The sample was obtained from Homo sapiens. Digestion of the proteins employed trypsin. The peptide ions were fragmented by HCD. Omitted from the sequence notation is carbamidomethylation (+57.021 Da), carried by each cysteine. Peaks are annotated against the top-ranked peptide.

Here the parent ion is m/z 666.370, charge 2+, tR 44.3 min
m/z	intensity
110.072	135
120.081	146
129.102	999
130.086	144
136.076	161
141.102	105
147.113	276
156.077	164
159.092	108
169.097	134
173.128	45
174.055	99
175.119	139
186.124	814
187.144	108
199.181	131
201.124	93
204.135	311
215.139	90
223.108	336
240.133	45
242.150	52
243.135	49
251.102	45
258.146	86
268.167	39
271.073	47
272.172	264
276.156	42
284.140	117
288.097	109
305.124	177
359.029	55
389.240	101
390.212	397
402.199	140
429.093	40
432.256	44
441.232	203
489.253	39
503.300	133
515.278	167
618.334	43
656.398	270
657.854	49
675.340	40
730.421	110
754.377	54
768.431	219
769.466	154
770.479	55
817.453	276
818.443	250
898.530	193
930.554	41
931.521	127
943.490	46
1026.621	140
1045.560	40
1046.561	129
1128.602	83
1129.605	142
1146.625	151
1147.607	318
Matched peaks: {"147.113": "y1 +K", "204.135": "y2 +G", "390.212": "y3 +W", "503.300": "y4 +I", "730.421": "y6 +VQ", "817.453": "y7 +S", "930.554": "y8 +L", "1045.560": "y9 +D", "1146.625": "y10 +T", "186.124": "b2 +GK", "402.199": "b4 +TD", "515.278": "b5 +L", "1128.602": "b10", "129.102": "y1-H2O", "130.086": "y1-NH3", "1129.605": "y10-NH3", "169.097": "b2-NH3", "657.854": "precursor-NH3++", "159.092": "immonium W"}
Sequence: GKTDLSVQIWGK - 0.99
Modifications: none; Molecular formula: C60H98N16O18; Cleavages seen: 9 of 11; Protein match: Ribitol-5-phosphate xylosyltransferase 1 (RXYLT1, Q9Y2B1); Position in protein: 94-105; Taxon: Homo sapiens; Order not shown by the fragments: G1-K2, V7-Q8